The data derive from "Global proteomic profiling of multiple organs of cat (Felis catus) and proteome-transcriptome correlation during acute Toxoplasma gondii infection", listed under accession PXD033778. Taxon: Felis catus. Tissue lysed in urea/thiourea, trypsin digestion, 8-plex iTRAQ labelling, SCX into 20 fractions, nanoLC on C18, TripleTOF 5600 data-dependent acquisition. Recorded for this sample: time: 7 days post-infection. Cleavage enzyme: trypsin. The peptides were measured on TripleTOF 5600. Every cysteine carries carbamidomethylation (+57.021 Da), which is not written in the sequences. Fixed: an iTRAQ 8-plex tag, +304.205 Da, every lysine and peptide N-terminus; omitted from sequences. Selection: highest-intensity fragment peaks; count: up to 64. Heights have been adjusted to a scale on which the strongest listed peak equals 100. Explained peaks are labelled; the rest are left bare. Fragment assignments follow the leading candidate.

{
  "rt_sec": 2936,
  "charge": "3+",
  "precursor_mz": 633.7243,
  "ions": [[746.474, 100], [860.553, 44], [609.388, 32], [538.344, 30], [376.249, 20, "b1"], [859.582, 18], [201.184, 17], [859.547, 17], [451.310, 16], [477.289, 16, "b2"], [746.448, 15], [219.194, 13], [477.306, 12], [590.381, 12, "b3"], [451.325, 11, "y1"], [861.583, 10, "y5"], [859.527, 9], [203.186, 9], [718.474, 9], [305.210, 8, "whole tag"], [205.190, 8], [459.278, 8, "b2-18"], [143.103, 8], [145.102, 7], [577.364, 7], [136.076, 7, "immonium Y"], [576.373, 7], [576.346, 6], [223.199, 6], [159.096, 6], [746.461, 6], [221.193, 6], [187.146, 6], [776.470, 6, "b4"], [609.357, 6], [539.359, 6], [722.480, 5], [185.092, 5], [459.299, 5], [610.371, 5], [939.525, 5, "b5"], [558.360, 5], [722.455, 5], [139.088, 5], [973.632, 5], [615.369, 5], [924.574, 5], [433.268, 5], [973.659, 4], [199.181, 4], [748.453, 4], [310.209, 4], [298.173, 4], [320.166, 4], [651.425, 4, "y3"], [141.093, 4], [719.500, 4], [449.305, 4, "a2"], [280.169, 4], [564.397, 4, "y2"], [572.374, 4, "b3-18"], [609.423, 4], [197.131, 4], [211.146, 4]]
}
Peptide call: ATLWYVPLSLK [almost certain]
PTMs: only the fixed ones
Molecular formula: C78[13C]14H147N19[15N]2O21
Theoretical neutral mass: 1898.1491 Da
Precursor error: +1.0 ppm
Organism: Felis catus
Neutral mass: 1898.151 Da
Residues whose order the peaks leave open: P7-L8